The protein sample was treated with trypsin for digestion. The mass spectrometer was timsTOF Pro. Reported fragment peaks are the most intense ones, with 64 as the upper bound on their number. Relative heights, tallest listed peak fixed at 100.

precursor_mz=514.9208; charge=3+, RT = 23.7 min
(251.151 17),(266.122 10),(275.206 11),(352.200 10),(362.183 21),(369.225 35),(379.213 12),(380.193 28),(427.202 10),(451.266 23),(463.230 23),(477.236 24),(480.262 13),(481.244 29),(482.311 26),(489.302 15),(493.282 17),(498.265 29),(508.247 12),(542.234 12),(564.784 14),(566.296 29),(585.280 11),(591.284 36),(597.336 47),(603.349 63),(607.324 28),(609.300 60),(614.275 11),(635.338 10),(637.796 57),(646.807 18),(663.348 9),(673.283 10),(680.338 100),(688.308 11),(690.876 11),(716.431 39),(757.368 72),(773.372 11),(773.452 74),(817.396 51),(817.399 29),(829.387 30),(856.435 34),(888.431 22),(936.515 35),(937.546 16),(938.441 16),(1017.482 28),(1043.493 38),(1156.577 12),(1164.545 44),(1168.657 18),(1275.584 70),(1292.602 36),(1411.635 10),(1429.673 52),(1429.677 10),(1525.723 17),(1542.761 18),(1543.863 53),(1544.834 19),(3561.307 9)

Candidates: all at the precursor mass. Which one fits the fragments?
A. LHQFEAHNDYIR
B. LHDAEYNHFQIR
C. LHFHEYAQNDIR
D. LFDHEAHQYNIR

LHQFEAHNDYIR, option A.

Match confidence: 0.99
Assigned peaks: b2 at 251.15, b3-NH3 at 362.18, b3 at 379.21, y3 at 451.27, internal HQFE at 542.23, y4 at 566.30, y10-H2O++ at 637.80, y10++ at 646.81, y5 at 680.34, y6 at 817.40, y7 at 888.43, y8 at 1017.48, y9 at 1164.55, y10-NH3 at 1275.58, y10 at 1292.60, y11-H2O at 1411.64, y11 at 1429.67